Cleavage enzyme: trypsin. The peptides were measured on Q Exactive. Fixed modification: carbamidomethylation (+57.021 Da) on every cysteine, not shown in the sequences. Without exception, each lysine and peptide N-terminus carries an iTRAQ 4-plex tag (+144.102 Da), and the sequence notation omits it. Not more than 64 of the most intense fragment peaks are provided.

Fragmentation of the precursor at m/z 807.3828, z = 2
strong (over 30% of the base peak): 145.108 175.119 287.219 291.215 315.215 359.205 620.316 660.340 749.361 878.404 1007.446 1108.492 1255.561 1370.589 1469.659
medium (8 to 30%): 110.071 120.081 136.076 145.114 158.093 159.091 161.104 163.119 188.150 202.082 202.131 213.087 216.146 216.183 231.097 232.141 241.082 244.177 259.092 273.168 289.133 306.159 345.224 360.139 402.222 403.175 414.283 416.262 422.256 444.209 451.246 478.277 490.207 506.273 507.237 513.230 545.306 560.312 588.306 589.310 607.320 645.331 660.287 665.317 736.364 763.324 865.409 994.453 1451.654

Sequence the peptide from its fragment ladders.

With m/z 807.3828 and charge 2+, the precursor has a neutral mass of 1612.751 Da.

With water plus a proton (19.018) as the starting point, the y ladder from the C-terminus reads:
y1 175.119: +156.101 = R
y2 306.159: +131.040 = M
y4 507.237: +201.078 = tentatively N + S, order unknown
y5 620.316: +113.079 = L/I
y6 749.361: +129.045 = E
y7 878.404: +129.043 = E
y8 1007.446: +129.042 = E
y9 1108.492: +101.046 = T
y10 1255.561: +147.069 = F
y11 1370.589: +115.028 = D
The whole peptide (MH+) lies 243.17 above the last y ion, matching V with the terminal +144.10

The b series is read from the N-terminus and starts from a proton (1.007):
b1 244.177: +243.170 = V with the terminal +144.10
b2 359.205: +115.028 = D
b3 506.273: +147.068 = F
b4 607.320: +101.047 = T
b5 736.364: +129.044 = E
b6 865.409: +129.045 = E
b7 994.453: +129.044 = E

What the steps support is VDFTEEEL<201.078>MR; they leave the rest open. Each L may be isoleucine.

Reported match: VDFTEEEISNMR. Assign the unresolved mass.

201.078: SN, 201.075 by calculation
The whole peptide comes to 1612.752 Da, against 1612.751 measured.

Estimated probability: 99%
What each peak is:
m/z 120.081: immonium F
m/z 145.108: intact tag
m/z 158.093: y1-17
m/z 175.119: y1
m/z 202.082: SN internal
m/z 213.087: TE-18 internal
m/z 216.183: a1
m/z 231.097: TE internal
m/z 241.082: EE-18 internal
m/z 244.177: b1
m/z 259.092: EE internal
m/z 289.133: y2-17
m/z 306.159: y2
m/z 359.205: b2
m/z 360.139: TEE internal
m/z 403.175: y3-17
m/z 444.209: EISN internal
m/z 478.277: a3
m/z 490.207: y4-17
m/z 506.273: b3
m/z 507.237: y4
m/z 589.310: b4-18
m/z 607.320: b4
m/z 620.316: y5
m/z 736.364: b5
m/z 749.361: y6
m/z 865.409: b6
m/z 878.404: y7
m/z 994.453: b7
m/z 1007.446: y8
m/z 1108.492: y9
m/z 1255.561: y10
m/z 1370.589: y11